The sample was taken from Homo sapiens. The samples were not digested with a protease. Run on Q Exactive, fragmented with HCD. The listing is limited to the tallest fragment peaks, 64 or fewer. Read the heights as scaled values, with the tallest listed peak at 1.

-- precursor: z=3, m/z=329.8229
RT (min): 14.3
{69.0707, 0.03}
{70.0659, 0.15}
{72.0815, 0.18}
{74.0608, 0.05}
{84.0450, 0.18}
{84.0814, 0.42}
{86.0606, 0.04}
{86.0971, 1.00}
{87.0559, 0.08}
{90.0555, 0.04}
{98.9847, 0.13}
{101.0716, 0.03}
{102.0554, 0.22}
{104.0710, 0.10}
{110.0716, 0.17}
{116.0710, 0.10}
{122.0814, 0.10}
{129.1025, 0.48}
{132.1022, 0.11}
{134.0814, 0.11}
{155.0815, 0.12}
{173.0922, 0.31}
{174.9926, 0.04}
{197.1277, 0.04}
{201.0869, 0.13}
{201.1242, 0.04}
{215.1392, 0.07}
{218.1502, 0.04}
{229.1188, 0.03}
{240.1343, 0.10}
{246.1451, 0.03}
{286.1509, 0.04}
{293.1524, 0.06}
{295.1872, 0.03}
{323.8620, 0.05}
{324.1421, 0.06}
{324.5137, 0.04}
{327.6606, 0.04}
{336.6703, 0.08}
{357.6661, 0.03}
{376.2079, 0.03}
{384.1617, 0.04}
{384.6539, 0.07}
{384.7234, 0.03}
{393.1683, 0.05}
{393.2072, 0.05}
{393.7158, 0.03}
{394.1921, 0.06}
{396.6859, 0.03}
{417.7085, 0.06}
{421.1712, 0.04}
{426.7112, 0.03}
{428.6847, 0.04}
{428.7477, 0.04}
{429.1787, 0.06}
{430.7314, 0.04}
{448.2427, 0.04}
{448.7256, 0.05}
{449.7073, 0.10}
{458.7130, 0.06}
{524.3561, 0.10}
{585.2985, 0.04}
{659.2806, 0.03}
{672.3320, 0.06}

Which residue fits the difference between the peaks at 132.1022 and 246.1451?
The spacing of 114.0429 matches asparagine (N), whose residue mass is 114.0429.

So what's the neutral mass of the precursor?
986.447 Da, the result of (m/z minus 1.00728) times 3.

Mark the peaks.
84.0450: Imm-E-H2O | 84.0814: Imm-K-NH3 | 86.0971: Imm-L/I | 87.0559: Imm-N | 102.0554: Imm-E | 110.0716: Imm-H | 132.1022: y1 | 173.0922: a2 | 201.0869: b2 | 229.1188: y2-NH3 | 246.1451: y2 | 394.1921: y6(2+) | 426.7112: y7-CH4SO(2+) | 428.6847: b7(2+) | 449.7073: y7-H2O(2+) | 458.7130: y7(2+) | 659.2806: y5

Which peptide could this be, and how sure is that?
AEKEM(+15.99)HNL
Assignment confidence: 99%